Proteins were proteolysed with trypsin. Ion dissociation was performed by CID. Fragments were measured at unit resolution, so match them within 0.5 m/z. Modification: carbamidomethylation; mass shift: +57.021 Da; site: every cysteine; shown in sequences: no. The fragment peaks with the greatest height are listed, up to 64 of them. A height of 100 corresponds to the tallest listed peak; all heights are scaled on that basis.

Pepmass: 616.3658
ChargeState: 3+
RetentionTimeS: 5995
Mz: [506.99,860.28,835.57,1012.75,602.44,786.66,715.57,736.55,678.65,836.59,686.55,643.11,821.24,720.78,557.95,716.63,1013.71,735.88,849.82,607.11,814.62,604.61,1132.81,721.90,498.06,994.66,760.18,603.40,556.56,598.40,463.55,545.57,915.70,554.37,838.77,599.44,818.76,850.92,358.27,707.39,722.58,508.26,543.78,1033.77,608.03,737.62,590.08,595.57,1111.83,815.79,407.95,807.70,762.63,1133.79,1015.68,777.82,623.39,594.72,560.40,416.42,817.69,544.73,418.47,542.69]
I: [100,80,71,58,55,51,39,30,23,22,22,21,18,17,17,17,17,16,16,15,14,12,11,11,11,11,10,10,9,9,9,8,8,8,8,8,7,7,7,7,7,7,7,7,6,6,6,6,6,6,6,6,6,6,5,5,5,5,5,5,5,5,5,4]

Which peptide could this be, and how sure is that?
* KFEAFLVPTVIGEIKR [99%]

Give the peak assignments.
[(506.99, "y9++"), (860.28, "y15++"), (835.57, "b7+"), (1012.75, "y9+"), (602.44, "y5+"), (786.66, "y14++"), (715.57, "y6+"), (736.55, "b6+"), (836.59, "b7+ 13C"), (686.55, "y12++"), (643.11, "b12-H2O++"), (557.95, "b10-H2O++"), (1013.71, "y9+ 13C"), (814.62, "y7+"), (1132.81, "b10+"), (498.06, "y9-H2O++"), (603.40, "y5+ 13C"), (556.56, "y10++"), (545.57, "y4+"), (915.70, "y8+"), (1033.77, "b9+"), (737.62, "b6+ 13C"), (1111.83, "y10+"), (815.79, "y7+ 13C"), (407.95, "y7++"), (1133.79, "b10+ 13C"), (1015.68, "b9-H2O+"), (623.39, "b5+"), (416.42, "y3+"), (418.47, "b7++")]

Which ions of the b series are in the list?
b5, b6, b7, b9 and b10.

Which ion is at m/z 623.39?
The ion b5+ accounts for m/z 623.39: the first 5 residues (KFEAF), charge 1+.